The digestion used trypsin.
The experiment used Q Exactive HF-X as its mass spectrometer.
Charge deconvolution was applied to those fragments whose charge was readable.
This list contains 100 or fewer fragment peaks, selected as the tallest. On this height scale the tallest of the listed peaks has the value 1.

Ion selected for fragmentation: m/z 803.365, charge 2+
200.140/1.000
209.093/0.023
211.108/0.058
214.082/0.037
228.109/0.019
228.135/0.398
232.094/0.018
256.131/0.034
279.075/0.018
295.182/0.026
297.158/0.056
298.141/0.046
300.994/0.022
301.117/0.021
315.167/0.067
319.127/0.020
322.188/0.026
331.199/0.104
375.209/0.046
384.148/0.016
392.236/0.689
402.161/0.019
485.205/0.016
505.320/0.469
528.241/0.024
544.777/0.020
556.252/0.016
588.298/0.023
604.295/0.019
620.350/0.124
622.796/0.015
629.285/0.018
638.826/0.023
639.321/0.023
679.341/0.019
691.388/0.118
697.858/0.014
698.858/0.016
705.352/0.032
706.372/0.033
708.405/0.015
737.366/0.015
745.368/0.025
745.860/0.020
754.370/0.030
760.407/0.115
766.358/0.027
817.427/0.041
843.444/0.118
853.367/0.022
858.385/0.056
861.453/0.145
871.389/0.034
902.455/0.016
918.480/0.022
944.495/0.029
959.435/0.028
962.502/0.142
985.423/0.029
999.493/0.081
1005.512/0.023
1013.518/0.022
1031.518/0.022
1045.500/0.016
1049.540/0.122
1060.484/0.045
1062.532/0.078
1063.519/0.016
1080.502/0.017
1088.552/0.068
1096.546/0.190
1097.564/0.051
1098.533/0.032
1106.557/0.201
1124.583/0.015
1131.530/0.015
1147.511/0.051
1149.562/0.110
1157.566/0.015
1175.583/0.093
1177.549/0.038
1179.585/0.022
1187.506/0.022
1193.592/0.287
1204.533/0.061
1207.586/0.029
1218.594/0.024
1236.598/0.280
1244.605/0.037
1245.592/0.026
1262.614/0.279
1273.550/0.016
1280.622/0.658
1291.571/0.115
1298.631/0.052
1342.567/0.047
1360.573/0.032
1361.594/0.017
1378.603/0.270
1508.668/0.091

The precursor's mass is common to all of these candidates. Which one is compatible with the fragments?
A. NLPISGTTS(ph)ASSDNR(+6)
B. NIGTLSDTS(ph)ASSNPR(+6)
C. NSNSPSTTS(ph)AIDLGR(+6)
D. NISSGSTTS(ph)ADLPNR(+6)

Answer: D
b and y ions with a match: 3 for A, 3 for B, 0 for C and 14 for D.

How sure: 0.98
Assignments: 200.140 is a2; 211.108 is b2-NH3; 214.082 is internal SSG-H2O; 228.135 is b2; 232.094 is internal SSG; 295.182 is y2; 297.158 is b3-H2O; 298.141 is b3-NH3; 315.167 is b3; 319.127 is internal SSGS; 375.209 is y3-NH3; 392.236 is y3; 505.320 is y4; 528.241 is b6-H2O; 620.350 is y5; 629.285 is b7-H2O; 691.388 is y6; 754.370 is precursor-H3PO4++; 760.407 is y7-H3PO4; 858.385 is y7; 861.453 is y8-H3PO4; 959.435 is y8; 962.502 is y9-H3PO4; 1049.540 is y10-H3PO4; 1060.484 is y9; 1106.557 is y11-H3PO4; 1147.511 is y10; 1187.506 is y11-NH3; 1193.592 is y12-H3PO4; 1204.533 is y11; 1273.550 is y12-H2O; 1280.622 is y13-H3PO4; 1291.571 is y12; 1360.573 is y13-H2O; 1378.603 is y13